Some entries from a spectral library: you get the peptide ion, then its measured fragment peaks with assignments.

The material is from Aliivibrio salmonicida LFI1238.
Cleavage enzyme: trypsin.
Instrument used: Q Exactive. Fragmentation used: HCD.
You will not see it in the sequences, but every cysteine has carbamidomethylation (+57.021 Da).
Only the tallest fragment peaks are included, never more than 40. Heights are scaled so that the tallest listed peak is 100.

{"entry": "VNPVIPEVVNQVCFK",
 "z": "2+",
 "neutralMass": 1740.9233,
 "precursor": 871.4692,
 "productMz": [214.118, 197.128, 1219.613, 186.124, 169.133, 651.309, 311.171, 1288.591, 410.239, 310.212, 382.244, 120.081, 313.187, 169.097, 1003.457, 272.172, 795.380, 326.171, 1118.485, 1401.676, 227.102, 175.119, 201.123, 141.102, 1332.699, 454.211, 393.213, 136.076, 268.165, 788.368, 506.296, 424.255, 894.449, 523.323, 221.128, 766.409, 644.799, 129.102, 610.310, 127.087],
 "relInt": [100, 98, 96, 95, 53, 46, 45, 42, 40, 31, 24, 21, 17, 16, 15, 14, 14, 13, 13, 13, 12, 12, 12, 11, 11, 11, 11, 11, 11, 11, 11, 11, 10, 9, 9, 9, 9, 9, 8, 8],
 "label": ["b2", "internal PV", "y10", "a2", "internal PV-CO", "", "b3", "", "b4", "internal PVI", "a4", "immonium F", "", "", "", "", "y6", "internal PEV", "", "", "internal PE", "", "", "", "y11", "y3", "b4-NH3", "", "", "", "b5-NH3", "internal NPVI", "y7", "b5", "", "", "", "y1-H2O", "y10++", ""]}
Posterior probability: 99%

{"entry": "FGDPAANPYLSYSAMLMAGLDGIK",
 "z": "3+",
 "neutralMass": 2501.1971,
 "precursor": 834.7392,
 "productMz": [804.427, 602.350, 673.386, 673.295, 320.124, 317.218, 917.511, 807.400, 559.251, 432.245, 458.260, 360.158, 1048.559, 354.177, 1046.493, 217.137, 656.266, 933.409, 233.128, 1115.515, 246.181, 1206.621, 229.118, 1119.593, 488.215, 261.123, 1133.524, 223.108, 245.132, 240.134, 683.307, 693.322, 233.092, 244.165, 286.140, 1301.686, 396.224, 343.161, 391.161, 428.250],
 "relInt": [100, 92, 88, 73, 68, 67, 54, 44, 38, 33, 32, 31, 31, 30, 30, 29, 28, 24, 24, 22, 22, 21, 21, 20, 19, 18, 17, 17, 17, 16, 15, 15, 15, 14, 14, 14, 13, 13, 12, 12],
 "label": ["y8", "y6", "y7", "b7", "b3", "y3", "y9", "", "b6", "y4", "", "", "y10", "internal PAAN", "b10", "internal ML-CO", "b7-NH3", "b9", "internal PY-CO", "b11-H2O", "", "y12", "internal LD", "y11", "b5", "internal PY", "b11", "", "internal ML", "internal PAA", "", "", "", "", "internal GLD", "", "", "internal GLDG", "", ""]}
Posterior probability: 99%